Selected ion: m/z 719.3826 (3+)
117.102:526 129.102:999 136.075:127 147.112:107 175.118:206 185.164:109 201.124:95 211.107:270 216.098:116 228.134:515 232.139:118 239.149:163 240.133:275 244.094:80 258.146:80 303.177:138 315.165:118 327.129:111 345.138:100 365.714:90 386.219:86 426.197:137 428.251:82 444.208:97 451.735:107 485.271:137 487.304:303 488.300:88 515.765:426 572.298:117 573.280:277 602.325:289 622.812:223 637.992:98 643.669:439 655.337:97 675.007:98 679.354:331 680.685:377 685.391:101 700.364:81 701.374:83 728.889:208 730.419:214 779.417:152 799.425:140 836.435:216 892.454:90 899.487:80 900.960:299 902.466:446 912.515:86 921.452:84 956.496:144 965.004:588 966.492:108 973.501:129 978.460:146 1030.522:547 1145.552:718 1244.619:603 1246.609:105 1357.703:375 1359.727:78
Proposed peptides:
- VQKENTVIVDGAGDKDAIAGR (almost certain, 99%)
Chemical formula: C90H154N28O33
Calculated mass: 2155.1233 Da
Mass error: +1.2 ppm
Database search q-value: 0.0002
Stretches of unproven order: V1-Q2, G13-D14, A17-I18
Annotated peaks:
117.102 526 none
129.102 999 none
136.075 127 none
147.112 107 none
175.118 206 y1
185.164 109 none
201.124 95 TV internal
211.107 270 b2-NH3
216.098 116 NT internal
228.134 515 b2
232.139 118 y2
239.149 163 none
240.133 275 KE-H2O internal
244.094 80 EN internal
258.146 80 KE internal
303.177 138 y3
315.165 118 NTV internal
327.129 111 ENT-H2O internal
345.138 100 ENT internal
365.714 90 y7++
386.219 86 none
426.197 137 none
428.251 82 NTVI internal
444.208 97 ENTV internal
451.735 107 y9++
485.271 137 b4
487.304 303 y5
488.300 88 none
515.765 426 y11++
572.298 117 none
573.280 277 y12++
602.325 289 y6
622.812 223 y13++
637.992 98 none
643.669 439 y19+++
655.337 97 none
675.007 98 none
679.354 331 y14++
680.685 377 none
685.391 101 none
700.364 81 b6
701.374 83 none
728.889 208 y15++
730.419 214 y7
779.417 152 y16++
799.425 140 b7
836.435 216 y17++
892.454 90 y18-NH3++
899.487 80 none
900.960 299 y18++
902.466 446 y9
912.515 86 b8
921.452 84 none
956.496 144 none
965.004 588 y19++
966.492 108 none
973.501 129 y10
978.460 146 none
1030.522 547 y11
1145.552 718 y12
1244.619 603 y13
1246.609 105 none
1357.703 375 y14
1359.727 78 none

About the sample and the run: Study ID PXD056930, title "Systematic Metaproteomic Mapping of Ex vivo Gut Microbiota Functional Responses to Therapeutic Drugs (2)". Ex vivo fecal microbiota cultured with drugs; proteins trypsin-digested; label-free nanoLC-MS/MS on C18 tip column, 1 h gradient, Orbitrap Exploris 480, DDA top-15 HCD. Sample details: organism: human gut metagenome; material: feces (ex vivo cultured gut microbiota). Peptides were produced with trypsin as the protease. Instrument and fragmentation method: Orbitrap Exploris 480, HCD.